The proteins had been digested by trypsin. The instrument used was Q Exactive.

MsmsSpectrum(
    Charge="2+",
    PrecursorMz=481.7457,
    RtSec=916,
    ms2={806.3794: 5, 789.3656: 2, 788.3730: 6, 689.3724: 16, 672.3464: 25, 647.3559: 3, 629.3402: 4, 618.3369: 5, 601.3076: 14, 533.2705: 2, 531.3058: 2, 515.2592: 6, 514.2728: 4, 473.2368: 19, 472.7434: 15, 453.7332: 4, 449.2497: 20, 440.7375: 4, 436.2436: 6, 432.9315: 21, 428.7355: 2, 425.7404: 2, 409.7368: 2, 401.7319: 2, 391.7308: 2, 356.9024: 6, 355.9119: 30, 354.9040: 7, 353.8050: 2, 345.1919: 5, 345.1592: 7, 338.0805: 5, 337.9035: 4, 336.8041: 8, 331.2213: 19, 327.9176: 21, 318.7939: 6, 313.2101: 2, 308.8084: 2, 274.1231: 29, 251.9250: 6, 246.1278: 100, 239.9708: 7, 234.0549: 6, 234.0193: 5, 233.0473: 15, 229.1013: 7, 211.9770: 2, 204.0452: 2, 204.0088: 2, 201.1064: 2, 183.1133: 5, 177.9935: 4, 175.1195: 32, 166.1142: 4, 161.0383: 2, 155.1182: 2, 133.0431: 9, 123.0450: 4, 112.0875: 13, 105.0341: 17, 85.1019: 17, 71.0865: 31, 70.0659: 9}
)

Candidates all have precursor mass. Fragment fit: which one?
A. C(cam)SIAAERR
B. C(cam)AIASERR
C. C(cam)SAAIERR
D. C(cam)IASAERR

D.

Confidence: 0.99
Ions assigned: 175.1195 = y1 | 331.2213 = y2 | 531.3058 = y4 | 618.3369 = y5 | 689.3724 = y6 | 345.1919 = y6^2+ | 401.7319 = y7^2+ | 274.1231 = b2 | 345.1592 = b3 | 788.3730 = b7 | 313.2101 = y2-H2O | 514.2728 = y4-NH3 | 601.3076 = y5-NH3 | 672.3464 = y6-NH3 | 133.0431 = a1 | 246.1278 = a2 | 472.7434 = prec-H2O^2+ | 473.2368 = prec-NH3^2+ | 112.0875 = imm. R-NH3